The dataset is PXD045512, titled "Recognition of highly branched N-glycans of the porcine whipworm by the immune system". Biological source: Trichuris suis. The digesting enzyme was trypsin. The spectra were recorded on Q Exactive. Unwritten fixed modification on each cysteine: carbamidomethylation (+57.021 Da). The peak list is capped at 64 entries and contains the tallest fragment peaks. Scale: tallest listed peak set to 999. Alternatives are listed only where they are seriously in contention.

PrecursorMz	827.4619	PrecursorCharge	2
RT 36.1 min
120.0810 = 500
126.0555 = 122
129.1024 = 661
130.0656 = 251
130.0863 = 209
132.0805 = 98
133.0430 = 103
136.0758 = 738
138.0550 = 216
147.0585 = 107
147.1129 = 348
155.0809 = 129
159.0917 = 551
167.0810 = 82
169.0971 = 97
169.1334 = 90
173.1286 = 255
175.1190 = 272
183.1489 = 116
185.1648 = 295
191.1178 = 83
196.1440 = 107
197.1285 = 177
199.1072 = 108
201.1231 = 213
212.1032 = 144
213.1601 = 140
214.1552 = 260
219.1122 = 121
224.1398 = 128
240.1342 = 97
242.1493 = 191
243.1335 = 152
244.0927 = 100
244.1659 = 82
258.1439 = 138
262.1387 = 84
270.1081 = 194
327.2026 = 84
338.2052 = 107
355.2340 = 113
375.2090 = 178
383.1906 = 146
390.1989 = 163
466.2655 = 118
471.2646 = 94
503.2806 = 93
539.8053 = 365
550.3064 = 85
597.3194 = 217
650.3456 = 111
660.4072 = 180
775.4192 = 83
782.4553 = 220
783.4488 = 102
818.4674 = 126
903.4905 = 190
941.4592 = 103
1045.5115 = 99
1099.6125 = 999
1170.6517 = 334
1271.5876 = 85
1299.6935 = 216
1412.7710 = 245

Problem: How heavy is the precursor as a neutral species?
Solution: 1652.909 Da [(m/z − 1.00728) × 2].

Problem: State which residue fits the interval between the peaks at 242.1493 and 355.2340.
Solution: Between the peaks lies a gap of 113.0847, matching leucine or isoleucine (L/I), for which the residue mass is 113.0841.

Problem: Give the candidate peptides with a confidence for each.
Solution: QLLEAPVQDATSILR - 99%

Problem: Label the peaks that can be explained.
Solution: 175.1190 is y1, 214.1552 is a2, 224.1398 is b2-H2O, 242.1493 is b2, 338.2052 is b3-NH3, 355.2340 is b3, 466.2655 is b4-H2O, 550.3064 is y10²⁺, 650.3456 is y12²⁺, 660.4072 is y6, 775.4192 is y7, 818.4674 is prec-H2O²⁺, 903.4905 is y8, 1099.6125 is y10, 1170.6517 is y11, 1299.6935 is y12, 1412.7710 is y13

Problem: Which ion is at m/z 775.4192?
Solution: It is y7 at m/z 775.4192: the last 7 residues (DATSILR), charge 1+.

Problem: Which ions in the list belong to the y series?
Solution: y1, y6, y7, y8, y10, y11, y12 and y13.

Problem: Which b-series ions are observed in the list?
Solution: b2 and b3.

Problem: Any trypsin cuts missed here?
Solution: There are none.